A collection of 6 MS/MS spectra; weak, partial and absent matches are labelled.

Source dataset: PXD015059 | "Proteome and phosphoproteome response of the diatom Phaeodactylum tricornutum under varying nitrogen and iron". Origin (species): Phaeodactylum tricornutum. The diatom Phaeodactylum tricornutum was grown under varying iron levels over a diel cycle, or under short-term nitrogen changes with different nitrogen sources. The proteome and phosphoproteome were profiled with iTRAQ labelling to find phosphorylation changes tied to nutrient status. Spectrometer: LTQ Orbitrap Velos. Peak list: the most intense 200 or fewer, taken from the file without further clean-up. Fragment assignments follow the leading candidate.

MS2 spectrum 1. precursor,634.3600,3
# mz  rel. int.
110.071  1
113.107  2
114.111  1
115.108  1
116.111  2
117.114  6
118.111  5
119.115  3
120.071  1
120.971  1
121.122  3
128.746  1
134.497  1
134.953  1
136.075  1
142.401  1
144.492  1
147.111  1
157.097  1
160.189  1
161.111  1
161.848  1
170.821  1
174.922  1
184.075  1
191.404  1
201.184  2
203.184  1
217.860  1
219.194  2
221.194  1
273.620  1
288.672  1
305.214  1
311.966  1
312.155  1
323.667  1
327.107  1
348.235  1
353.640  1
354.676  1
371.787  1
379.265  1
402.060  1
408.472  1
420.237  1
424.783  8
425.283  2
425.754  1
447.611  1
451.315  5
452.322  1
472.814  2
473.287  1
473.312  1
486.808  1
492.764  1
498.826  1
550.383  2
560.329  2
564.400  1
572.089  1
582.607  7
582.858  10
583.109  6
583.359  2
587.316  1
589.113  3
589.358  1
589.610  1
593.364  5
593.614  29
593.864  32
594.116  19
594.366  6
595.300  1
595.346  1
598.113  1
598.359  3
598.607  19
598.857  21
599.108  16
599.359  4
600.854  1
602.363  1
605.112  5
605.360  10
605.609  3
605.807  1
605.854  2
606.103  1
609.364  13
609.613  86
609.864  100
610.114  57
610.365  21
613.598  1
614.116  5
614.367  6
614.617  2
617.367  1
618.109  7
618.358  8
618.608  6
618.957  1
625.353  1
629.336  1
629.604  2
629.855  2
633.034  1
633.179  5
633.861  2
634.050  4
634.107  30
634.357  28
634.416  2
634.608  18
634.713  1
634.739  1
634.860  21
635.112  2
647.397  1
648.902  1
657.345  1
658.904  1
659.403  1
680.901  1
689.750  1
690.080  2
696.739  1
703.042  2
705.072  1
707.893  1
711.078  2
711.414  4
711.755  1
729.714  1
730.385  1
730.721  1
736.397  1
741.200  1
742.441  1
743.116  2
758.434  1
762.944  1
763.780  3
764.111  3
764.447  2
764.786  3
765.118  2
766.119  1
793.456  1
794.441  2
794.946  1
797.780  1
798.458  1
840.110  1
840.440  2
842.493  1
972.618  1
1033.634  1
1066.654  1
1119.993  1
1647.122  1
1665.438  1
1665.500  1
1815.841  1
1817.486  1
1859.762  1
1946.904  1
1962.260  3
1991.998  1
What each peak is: no assignments
Leading candidate: unassigned

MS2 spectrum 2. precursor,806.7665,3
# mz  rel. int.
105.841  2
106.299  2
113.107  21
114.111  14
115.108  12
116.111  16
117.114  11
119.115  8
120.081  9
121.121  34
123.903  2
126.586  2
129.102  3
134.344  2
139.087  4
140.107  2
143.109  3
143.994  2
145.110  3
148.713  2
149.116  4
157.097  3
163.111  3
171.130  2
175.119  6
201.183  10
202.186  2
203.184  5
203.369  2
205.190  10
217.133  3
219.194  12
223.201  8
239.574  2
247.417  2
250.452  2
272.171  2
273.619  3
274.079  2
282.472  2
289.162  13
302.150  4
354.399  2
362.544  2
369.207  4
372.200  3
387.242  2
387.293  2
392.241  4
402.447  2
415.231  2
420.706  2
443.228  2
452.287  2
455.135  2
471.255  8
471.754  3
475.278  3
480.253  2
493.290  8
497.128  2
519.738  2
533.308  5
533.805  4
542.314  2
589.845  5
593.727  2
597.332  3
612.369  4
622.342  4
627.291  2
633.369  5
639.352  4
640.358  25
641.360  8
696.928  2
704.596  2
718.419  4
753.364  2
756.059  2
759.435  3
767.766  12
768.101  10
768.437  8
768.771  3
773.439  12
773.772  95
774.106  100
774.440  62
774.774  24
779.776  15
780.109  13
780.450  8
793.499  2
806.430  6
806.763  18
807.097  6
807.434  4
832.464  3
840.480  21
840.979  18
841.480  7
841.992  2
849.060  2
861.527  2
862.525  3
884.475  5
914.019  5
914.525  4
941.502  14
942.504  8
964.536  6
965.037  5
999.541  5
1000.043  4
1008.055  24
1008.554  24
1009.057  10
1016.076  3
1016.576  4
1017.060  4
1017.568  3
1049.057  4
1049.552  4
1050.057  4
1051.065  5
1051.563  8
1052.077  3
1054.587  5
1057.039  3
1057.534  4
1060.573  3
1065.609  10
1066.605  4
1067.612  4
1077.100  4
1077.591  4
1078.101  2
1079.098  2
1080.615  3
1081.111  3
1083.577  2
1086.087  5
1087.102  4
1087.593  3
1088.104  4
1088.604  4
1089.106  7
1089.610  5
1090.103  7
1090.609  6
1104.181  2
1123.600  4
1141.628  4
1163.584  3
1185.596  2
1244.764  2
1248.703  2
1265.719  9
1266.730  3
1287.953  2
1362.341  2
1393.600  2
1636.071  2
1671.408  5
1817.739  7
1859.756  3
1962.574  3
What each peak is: y1 at 175.12, y2 at 289.16, y5^2+ at 480.25, y7 at 1163.58, b1 at 392.24, b2 at 493.29, b3 at 640.36, b5 at 884.48, b6 at 941.50, b7 at 1054.59, b8 at 1141.63, y3-H3PO4 at 372.20, y4-NH3^2+ at 443.23, y5-H3PO4 at 861.53, y7-H3PO4 at 1065.61, y7-H3PO4^2+ at 533.31, y8-H3PO4^2+ at 589.85, y9-H3PO4 at 1265.72, y9-H3PO4^2+ at 633.37, y11-H3PO4^2+ at 718.42, y13-H3PO4^2+ at 840.48, y14-H3PO4^2+ at 914.02, y15-H3PO4^2+ at 964.54, b2-H2O at 475.28, b3-H2O at 622.34, b8-H2O at 1123.60, b14-H3PO4^2+ at 1016.08, a3 at 612.37, precursor-H3PO4^3+ at 773.77, precursor^3+ at 806.43, internal-PFG at 302.15, internal-PFGI at 415.23, tag reporter at 113.11, tag reporter at 114.11, tag reporter at 115.11, tag reporter at 116.11, tag reporter at 117.11, tag reporter at 119.12, tag reporter at 121.12, y7-H3PO4^2+ isotope at 533.81, b3 isotope at 641.36, precursor-H3PO4^3+ isotope at 774.11, precursor-H3PO4^3+ 2nd isotope at 774.44, precursor-H3PO4^3+ 3rd isotope at 774.77, precursor^3+ isotope at 806.76, precursor^3+ 2nd isotope at 807.10, precursor^3+ 3rd isotope at 807.43, y13-H3PO4^2+ isotope at 840.98, y13-H3PO4^2+ 2nd isotope at 841.48, y13-H3PO4^2+ 3rd isotope at 841.99, y5-H3PO4 isotope at 862.53, y14-H3PO4^2+ isotope at 914.53, b6 isotope at 942.50, y15-H3PO4^2+ isotope at 965.04, b14-H3PO4^2+ isotope at 1016.58, y7-H3PO4 isotope at 1066.61, y7-H3PO4 2nd isotope at 1067.61, y9-H3PO4 isotope at 1266.73
Leading candidate: (itraq8)-STFPFGISLGFGK(itraq8)T(ph)NR as its M+1 isotope (0.99)
PTMs: an iTRAQ 8-plex tag on the N-terminus, an iTRAQ 8-plex tag on K13 and phosphorylation on T14; Molecular formula: C94[13C]14H170N27[15N]2O31P; Monoisotopic mass: 2416.2766 Da

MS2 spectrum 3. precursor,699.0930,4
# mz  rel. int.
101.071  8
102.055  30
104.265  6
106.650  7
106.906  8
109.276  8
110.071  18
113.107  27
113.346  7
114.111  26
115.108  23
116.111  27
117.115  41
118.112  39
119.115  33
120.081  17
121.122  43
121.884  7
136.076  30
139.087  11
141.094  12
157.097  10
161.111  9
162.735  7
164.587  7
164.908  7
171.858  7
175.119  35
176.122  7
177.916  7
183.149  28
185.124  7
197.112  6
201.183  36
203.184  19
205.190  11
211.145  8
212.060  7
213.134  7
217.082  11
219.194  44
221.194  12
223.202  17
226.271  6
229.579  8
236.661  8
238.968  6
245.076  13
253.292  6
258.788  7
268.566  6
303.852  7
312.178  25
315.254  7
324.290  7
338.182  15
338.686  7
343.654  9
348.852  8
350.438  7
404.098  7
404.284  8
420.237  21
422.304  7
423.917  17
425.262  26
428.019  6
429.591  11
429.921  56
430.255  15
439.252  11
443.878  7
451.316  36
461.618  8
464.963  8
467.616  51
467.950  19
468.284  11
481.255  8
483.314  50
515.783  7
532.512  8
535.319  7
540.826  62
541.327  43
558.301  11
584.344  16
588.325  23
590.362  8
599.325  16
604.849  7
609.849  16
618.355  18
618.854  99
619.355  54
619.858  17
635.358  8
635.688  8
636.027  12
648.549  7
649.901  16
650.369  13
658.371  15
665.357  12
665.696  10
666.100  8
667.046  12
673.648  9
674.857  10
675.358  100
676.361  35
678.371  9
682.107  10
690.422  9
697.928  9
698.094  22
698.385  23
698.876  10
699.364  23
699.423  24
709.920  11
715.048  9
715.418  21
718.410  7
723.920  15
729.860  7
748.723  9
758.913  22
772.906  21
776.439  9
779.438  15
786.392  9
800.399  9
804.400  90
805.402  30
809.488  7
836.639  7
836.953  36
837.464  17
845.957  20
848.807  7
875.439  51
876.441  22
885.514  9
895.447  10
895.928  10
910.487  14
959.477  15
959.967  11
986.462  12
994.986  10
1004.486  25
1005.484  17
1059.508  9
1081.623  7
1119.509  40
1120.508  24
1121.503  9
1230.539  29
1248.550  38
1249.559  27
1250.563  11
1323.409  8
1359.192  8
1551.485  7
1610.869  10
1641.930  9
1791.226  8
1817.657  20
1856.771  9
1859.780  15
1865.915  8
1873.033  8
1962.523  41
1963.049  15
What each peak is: no assignments
Leading candidate: none found

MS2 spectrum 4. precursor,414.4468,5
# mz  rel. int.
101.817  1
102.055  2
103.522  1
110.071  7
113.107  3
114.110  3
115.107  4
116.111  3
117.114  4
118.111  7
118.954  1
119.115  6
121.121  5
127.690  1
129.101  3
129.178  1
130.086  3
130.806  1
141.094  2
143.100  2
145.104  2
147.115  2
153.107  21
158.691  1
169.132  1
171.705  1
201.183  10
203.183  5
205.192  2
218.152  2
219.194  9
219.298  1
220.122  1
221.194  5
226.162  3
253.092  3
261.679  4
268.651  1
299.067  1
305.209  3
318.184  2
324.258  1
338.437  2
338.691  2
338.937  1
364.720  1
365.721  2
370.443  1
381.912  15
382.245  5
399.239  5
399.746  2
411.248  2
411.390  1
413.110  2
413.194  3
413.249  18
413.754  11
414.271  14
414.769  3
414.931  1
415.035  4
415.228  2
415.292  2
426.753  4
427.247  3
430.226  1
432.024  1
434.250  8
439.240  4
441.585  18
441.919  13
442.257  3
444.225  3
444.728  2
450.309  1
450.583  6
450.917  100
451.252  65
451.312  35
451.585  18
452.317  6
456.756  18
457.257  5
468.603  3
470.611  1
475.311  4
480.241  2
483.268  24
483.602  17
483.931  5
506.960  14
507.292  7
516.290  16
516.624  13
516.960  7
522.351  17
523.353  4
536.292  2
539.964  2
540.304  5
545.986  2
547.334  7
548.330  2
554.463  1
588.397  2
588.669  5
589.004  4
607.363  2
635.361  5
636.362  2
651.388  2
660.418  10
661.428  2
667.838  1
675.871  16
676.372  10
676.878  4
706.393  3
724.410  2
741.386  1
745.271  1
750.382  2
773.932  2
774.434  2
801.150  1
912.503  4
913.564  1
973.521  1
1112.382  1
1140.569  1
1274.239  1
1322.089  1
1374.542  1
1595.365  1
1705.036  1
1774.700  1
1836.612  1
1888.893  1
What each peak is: no assignments
Leading candidate: unassigned

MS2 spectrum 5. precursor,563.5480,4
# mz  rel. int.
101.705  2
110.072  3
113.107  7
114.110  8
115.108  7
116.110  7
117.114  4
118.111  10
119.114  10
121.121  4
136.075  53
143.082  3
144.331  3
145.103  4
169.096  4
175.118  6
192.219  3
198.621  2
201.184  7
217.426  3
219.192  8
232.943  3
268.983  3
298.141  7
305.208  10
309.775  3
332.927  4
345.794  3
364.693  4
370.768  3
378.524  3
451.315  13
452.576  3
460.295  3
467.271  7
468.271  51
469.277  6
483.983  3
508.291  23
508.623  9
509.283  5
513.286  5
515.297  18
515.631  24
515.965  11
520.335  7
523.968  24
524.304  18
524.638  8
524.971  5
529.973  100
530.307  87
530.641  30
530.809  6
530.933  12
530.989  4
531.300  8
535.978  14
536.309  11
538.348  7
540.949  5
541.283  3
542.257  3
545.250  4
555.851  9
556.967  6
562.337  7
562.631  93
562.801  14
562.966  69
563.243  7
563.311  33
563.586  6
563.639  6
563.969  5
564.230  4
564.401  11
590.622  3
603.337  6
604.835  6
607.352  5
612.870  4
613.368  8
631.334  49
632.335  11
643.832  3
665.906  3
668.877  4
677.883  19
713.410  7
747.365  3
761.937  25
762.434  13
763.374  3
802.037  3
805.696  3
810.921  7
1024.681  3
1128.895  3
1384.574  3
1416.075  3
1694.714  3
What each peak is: y1 at 451.32, y2 at 538.35, y5^2+ at 604.84, y9^2+ at 810.92, y9^3+ at 540.95, b1 at 468.27, b2 at 631.33, y2-H2O at 520.34, y5-H3PO4^2+ at 555.85, y6-H3PO4^2+ at 613.37, y7-H3PO4^2+ at 677.88, y8-H3PO4^2+ at 713.41, y9-H3PO4^2+ at 761.94, a2 at 603.34, internal-PA at 169.10, internal-PAE at 298.14, imm Y at 136.08, whole tag at 305.21, tag reporter at 113.11, tag reporter at 114.11, tag reporter at 115.11, tag reporter at 116.11, tag reporter at 117.11, tag reporter at 118.11, tag reporter at 119.11, tag reporter at 121.12, b1 isotope at 469.28, y9^3+ isotope at 541.28, b2 isotope at 632.34, y9-H3PO4^2+ isotope at 762.43
Leading candidate: (itraq8)-YYPAEDAK(itraq8)S(ph)SK(itraq8) (0.90) / (itraq8)-YYPAEDAK(itraq8)SS(ph)K(itraq8) (0.10)
PTMs: an iTRAQ 8-plex tag on the N-terminus, an iTRAQ 8-plex tag on K8, phosphorylation on S9 and an iTRAQ 8-plex tag on K11; Molecular formula: C77[13C]21H156N22[15N]3O32P; Monoisotopic mass: 2250.1701 Da

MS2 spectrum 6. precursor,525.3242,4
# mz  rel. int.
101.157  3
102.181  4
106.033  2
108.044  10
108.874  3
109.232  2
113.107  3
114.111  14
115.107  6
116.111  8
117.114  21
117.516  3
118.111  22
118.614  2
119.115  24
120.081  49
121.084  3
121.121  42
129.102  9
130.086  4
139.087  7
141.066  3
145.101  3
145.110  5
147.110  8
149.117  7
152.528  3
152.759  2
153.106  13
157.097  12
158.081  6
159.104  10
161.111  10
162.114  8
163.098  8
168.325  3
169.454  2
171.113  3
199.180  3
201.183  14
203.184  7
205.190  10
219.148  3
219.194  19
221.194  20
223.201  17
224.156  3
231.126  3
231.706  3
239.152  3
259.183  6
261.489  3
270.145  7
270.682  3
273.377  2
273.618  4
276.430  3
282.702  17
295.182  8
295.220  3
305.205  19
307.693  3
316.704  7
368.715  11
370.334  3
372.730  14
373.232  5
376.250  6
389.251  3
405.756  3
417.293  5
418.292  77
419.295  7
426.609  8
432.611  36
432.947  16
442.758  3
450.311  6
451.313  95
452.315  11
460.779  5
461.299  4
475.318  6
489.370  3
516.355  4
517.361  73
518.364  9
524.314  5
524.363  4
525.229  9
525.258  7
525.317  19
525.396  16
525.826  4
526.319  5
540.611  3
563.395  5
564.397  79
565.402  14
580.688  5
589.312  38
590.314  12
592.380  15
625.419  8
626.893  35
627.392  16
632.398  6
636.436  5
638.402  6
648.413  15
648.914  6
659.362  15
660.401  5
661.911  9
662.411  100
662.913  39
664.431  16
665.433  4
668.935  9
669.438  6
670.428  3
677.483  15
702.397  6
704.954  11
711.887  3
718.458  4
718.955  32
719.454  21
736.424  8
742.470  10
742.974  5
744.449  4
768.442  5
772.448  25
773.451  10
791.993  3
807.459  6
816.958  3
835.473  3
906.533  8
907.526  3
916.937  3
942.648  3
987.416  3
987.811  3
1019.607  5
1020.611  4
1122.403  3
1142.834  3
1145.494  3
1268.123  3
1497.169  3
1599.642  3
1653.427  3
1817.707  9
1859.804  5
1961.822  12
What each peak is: y1 at 451.31, y2 at 564.40, y2^2+ at 282.70, y3 at 677.48, b1 at 418.29, b2 at 517.36, b3 at 664.43, b5^2+ at 592.38, y6-H3PO4^2+ at 625.42, y7-H3PO4^2+ at 668.94, y8-H3PO4^2+ at 742.47, y9-H3PO4^2+ at 791.99, b6-H3PO4^2+ at 626.89, b7-H3PO4^2+ at 662.41, b7-H2O^2+ at 702.40, b8-H3PO4^2+ at 718.96, a2 at 489.37, a3 at 636.44, precursor^4+ at 525.32, whole tag at 305.21, tag reporter at 113.11, tag reporter at 114.11, tag reporter at 115.11, tag reporter at 116.11, tag reporter at 117.11, tag reporter at 118.11, tag reporter at 119.12, tag reporter at 121.12, b1 isotope at 419.30, y1 isotope at 452.32, b2 isotope at 518.36, y2 isotope at 565.40, b6-H3PO4^2+ isotope at 627.39, b7-H3PO4^2+ isotope at 662.91, b3 isotope at 665.43, y7-H3PO4^2+ isotope at 669.44, b8-H3PO4^2+ isotope at 719.45, y8-H3PO4^2+ isotope at 742.97
Leading candidate: (itraq8)-IVFSK(itraq8)S(ph)ALLK(itraq8) (0.99)
PTMs: an iTRAQ 8-plex tag on the N-terminus, an iTRAQ 8-plex tag on K5, phosphorylation on S6 and an iTRAQ 8-plex tag on K10; Molecular formula: C74[13C]21H165N21[15N]3O25P; Monoisotopic mass: 2097.2731 Da